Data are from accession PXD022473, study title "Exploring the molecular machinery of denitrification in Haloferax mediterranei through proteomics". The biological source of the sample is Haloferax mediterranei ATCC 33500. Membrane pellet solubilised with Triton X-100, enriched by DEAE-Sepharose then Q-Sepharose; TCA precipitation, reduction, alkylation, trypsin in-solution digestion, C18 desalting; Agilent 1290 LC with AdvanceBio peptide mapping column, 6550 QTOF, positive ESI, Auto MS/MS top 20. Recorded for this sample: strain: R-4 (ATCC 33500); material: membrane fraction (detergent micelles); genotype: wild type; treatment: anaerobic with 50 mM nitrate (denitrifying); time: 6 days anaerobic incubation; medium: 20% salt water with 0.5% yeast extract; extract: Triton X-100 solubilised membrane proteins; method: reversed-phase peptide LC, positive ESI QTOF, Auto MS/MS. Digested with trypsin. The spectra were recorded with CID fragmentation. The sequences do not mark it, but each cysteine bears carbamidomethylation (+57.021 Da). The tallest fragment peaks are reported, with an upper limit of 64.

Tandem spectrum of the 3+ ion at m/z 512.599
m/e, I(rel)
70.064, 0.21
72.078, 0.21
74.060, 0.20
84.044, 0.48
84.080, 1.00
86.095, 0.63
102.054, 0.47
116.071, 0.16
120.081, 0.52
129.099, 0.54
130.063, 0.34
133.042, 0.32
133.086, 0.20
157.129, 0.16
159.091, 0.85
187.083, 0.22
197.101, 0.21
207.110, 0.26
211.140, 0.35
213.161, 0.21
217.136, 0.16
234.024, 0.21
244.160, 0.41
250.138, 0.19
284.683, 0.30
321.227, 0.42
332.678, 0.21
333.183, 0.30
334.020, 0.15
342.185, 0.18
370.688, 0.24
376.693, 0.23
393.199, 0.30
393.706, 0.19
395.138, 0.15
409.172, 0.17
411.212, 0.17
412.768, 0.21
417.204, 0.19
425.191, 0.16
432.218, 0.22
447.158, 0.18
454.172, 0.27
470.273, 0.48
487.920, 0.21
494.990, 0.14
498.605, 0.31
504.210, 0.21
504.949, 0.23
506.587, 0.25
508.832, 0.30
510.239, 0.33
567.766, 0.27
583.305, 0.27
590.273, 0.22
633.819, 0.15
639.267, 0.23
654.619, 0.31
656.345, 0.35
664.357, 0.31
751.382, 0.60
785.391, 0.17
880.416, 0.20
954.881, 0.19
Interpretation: KPIMWESFCLPK
How sure: very strong, 98%
Monoisotopic mass: 1534.7676 Da
Backbone bonds with an ion: 6 of 11
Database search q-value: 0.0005
Precursor neutral mass: 1534.775 Da
Fragment ions:
imm P 70.064
y1²⁺ 74.060
imm E-H2O 84.044
imm K-NH3 84.080
imm L/I 86.095
imm E 102.054
imm F 120.081
imm C(cam) 133.042
imm W 159.091
b3-H2O 321.227
y5²⁺ 332.678
int PIM 342.185
b6²⁺ 393.199
int SFC 395.138
b4 470.273
precursor-H2O³⁺ 506.587
b9²⁺ 590.273
y5 664.357
y6 751.382
b6 785.391
y7 880.416